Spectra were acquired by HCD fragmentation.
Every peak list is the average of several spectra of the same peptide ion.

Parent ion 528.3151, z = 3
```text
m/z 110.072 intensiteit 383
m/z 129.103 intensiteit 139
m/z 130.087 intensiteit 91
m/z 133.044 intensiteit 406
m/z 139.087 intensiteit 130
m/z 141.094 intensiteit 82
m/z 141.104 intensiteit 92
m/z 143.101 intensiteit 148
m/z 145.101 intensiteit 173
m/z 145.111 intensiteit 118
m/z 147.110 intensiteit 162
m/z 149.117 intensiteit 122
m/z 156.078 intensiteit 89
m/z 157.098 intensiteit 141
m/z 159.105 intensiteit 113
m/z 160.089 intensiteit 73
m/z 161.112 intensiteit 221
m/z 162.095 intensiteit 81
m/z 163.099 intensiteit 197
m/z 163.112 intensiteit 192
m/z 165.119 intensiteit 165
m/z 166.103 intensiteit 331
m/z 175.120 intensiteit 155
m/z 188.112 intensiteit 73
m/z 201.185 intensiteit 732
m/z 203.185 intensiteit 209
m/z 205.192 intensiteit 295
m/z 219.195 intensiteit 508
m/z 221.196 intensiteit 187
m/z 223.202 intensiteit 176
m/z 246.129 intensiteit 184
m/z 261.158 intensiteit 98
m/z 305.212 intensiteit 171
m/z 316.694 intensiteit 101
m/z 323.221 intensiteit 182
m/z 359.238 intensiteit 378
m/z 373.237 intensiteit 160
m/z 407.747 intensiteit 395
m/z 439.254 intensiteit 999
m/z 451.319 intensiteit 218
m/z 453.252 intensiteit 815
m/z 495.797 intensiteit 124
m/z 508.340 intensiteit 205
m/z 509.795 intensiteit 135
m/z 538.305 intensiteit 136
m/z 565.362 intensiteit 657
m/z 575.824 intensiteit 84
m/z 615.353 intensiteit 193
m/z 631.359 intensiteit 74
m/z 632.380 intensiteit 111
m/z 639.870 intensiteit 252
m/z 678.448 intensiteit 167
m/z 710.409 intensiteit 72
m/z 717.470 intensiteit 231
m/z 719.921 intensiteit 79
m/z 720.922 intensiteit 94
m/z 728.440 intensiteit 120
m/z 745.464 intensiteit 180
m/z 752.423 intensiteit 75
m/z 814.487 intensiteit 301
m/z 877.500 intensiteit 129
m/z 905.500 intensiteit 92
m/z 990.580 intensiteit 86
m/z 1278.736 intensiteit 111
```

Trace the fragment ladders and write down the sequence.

The neutral mass of the precursor (m/z 528.3151, 3+) is 1581.923 Da.

y series (read from the C-terminus; start 19.018, water plus a proton):
y1 451.319: +432.301 = K(+304.21)
y2 508.340: +57.021 = G
y3 565.362: +57.022 = G
y4 678.448: +113.086 = L/I
From the final y ion to the whole peptide (MH+): 904.48 = a gap, left open

Take a proton (1.007) as the start and read the b series from the N-terminus:
b ion 632.380: +631.373 = a gap, left open
b ion 745.464: +113.084 = L/I
b ion 905.500: +160.036 = a gap that could be C + G

Together the steps give [631.373]L[160.036]LGGK[+304.2054], with each open stretch written as its mass. Mass does not tell L from I, so L stands for either.

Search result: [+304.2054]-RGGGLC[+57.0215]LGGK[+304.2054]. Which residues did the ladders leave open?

631.373: [+304.2054]-RGGG, 631.371 by calculation
160.036: C[+57.0215], 160.031 by calculation
Its calculated mass is 1581.923 Da, and the precursor gives 1581.923.

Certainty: 99%
Labelled peaks: 133.044 Imm-C(cam) | 305.212 intact tag | 316.694 b4++ | 373.237 b5++ | 451.319 y1 | 453.252 b6++ | 508.340 y2 | 509.795 b7++ | 538.305 b8++ | 565.362 y3 | 615.353 b4-NH3 | 632.380 b4 | 678.448 y4 | 717.470 a5 | 728.440 b5-NH3 | 745.464 b5 | 877.500 a6 | 905.500 b6